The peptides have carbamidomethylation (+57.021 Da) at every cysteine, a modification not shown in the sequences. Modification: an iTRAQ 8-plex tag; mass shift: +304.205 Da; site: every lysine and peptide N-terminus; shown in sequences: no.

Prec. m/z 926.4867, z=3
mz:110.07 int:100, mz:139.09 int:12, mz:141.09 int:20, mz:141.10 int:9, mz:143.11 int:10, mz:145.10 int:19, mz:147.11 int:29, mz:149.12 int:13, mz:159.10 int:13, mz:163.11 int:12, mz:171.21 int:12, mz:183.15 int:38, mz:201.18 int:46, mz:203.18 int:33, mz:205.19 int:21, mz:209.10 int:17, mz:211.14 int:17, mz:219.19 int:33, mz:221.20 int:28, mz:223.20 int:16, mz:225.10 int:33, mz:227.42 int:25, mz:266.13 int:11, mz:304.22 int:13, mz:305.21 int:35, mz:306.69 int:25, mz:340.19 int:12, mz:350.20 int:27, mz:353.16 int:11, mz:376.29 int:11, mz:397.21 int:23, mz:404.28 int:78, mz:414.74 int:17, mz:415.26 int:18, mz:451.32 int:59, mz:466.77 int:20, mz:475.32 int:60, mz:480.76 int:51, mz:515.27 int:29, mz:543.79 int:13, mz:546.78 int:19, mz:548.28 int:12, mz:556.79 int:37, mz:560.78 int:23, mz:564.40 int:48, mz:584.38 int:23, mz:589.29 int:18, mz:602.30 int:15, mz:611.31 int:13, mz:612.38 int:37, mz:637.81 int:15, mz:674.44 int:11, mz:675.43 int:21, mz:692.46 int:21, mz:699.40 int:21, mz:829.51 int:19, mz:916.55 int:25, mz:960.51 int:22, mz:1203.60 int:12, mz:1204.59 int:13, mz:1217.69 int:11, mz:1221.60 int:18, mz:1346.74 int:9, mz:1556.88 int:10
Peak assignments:
imm(H): 110.07
int. PI-CO: 183.15
int. AH: 209.10
int. PI: 211.14
int. HS: 225.10
int. HQ: 266.13
b3^2: 306.69
int. PIE: 340.19
b4^2: 350.20
int. SHQ: 353.16
a1: 376.29
int. PIEG: 397.21
b1: 404.28
b5-H2O^2: 414.74
y4^2: 415.26
y1: 451.32
b2: 475.32
b6^2: 480.76
b7^2: 560.78
y2: 564.40
a3: 584.38
b8-H2O^2: 602.30
b8^2: 611.31
b3: 612.38
y3-NH3: 675.43
y3: 692.46
b4: 699.40
y4: 829.51
y5: 916.55
b6: 960.51
b8-H2O: 1203.60
b8-NH3: 1204.59
y8: 1217.69
b8: 1221.60
y9: 1346.74
y11: 1556.88
Call: VAHSFNCTPIEGMLSHQLK, almost certain
Bond coverage: 14 of 18; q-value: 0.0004; Precursor neutral mass: 2776.438 Da; Residues whose order the peaks leave open: F5-N6, P9-I10, G12-L14

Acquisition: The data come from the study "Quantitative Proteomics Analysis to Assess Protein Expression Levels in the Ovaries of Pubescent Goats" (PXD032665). Source species: Capra hircus. Conditions of this sample: strain: Anhui white goat; material: ovary; itraq mix: prepubertal and pubertal ovaries. Enzymatic digestion was performed using trypsin. These spectra were measured on Q Exactive HF.